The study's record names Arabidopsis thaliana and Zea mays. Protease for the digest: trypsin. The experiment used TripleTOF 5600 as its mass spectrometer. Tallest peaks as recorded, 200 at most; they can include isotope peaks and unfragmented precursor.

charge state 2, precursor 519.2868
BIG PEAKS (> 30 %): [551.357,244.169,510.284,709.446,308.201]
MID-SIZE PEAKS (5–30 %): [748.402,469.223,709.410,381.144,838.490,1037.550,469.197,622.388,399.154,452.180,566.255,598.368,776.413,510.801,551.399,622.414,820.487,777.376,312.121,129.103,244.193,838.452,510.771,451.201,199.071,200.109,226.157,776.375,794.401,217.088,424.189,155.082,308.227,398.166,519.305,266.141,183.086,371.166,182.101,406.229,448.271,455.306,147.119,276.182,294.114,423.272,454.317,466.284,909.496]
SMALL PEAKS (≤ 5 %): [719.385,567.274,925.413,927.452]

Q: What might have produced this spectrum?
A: QAESAPPIPK (99%)

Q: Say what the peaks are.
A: 129.103 (y_1-H2O); 200.109 (b_2); 226.157 (y_2-H2O); 244.169 (y_2); 276.182 (y_5++); 308.201 (int PPI); 312.121 (b_3-NH3); 398.166 (b_4-H2O); 399.154 (b_4-NH3); 454.317 (y_4); 469.197 (b_5-H2O); 510.284 (precursor-H2O++); 510.771 (precursor-NH3++); 551.357 (y_5); 566.255 (b_6-H2O); 622.388 (y_6); 709.410 (y_7); 776.375 (b_8-H2O); 777.376 (b_8-NH3); 794.401 (b_8); 820.487 (y_8-H2O); 838.452 (y_8); 909.496 (y_9); 1037.550 (precursor)

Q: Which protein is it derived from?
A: Elongation factor gamma1 (ZEAMMB73_Zm00001d036959, A0A1D6LSP2, Zea mays), residues 208 to 217 (shared; other genes: 4).